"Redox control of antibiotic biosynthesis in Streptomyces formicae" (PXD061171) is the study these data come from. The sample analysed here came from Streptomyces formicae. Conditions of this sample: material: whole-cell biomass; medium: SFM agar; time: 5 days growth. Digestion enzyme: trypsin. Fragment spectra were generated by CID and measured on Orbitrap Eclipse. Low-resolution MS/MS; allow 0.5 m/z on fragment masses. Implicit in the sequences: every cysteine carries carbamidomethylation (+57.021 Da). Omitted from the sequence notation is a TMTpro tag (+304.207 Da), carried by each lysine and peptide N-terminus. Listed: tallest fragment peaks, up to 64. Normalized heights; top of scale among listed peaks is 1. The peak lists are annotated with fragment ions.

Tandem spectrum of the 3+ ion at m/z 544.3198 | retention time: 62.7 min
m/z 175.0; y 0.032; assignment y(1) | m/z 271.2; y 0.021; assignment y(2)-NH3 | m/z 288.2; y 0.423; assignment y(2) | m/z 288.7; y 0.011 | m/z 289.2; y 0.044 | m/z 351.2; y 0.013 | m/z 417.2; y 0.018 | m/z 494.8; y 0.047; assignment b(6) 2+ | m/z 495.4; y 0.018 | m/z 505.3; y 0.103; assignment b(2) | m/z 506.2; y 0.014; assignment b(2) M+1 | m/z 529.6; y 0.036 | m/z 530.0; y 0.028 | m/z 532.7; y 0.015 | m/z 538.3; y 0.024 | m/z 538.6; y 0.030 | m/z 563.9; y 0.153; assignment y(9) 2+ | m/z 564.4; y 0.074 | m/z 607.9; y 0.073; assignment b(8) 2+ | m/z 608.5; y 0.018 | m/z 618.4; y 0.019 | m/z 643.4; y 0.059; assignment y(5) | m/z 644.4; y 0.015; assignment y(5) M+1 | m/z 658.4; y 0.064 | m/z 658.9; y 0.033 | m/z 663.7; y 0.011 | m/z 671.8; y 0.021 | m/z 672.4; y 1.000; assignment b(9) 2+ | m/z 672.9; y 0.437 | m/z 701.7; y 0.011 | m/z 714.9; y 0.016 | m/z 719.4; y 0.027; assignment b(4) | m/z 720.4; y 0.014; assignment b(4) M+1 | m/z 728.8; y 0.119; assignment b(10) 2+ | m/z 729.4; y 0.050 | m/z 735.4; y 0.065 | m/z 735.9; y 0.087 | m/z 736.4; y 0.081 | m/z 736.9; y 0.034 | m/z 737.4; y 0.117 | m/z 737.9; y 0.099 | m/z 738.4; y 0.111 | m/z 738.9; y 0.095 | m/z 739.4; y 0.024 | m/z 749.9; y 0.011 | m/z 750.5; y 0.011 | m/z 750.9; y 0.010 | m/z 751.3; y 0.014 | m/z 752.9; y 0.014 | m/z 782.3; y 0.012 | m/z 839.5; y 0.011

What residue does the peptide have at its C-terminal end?
Arginine, written R.

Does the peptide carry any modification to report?
None to report.

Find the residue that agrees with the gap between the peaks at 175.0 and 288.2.
Difference 113.2, in line with leucine or isoleucine (L/I) (residue mass 113.1).

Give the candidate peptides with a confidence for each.
AELTIRPEEIR [99%]

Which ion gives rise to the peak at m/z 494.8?
The signal at m/z 494.8 is annotated b(6) 2+: the first 6 residues (AELTIR), charge 2+.

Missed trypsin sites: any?
Zero missed sites.